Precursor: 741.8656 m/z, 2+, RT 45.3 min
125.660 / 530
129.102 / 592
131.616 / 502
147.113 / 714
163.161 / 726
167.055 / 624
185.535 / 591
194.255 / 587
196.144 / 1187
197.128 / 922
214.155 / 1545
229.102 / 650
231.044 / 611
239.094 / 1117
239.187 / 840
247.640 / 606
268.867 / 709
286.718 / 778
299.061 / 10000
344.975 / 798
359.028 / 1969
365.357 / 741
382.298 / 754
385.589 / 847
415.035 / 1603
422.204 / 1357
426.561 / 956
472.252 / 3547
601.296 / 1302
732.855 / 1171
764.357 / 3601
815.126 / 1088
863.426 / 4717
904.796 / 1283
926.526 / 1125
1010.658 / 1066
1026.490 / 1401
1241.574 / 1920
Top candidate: QINTYVYEPAER
Probability correct: 0.99
Chemical formula: C66H99N17O22; Share of listed intensity explained: 35%; Protein: Pilus assembly protein PilP (THSYN_10335, A0A2K8UGW4); Protein's organism: Candidatus Thiodictyon; Measured neutral mass: 1481.717 Da
Identified fragments: 863.426 (y7), 764.357 (y6), 472.252 (y4), 1241.574 (y10), 214.155 (a2), 1026.490 (y8), 601.296 (y5), 732.855 (parent-H2O++)

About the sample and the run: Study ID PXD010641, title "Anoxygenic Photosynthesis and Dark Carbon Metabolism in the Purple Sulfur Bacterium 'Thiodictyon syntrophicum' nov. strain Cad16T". Sample organism: Candidatus Thiodictyon syntrophicum str. Cad16. Proteolysis was carried out with trypsin. MS2 spectra: HCD, acquired on Q Exactive.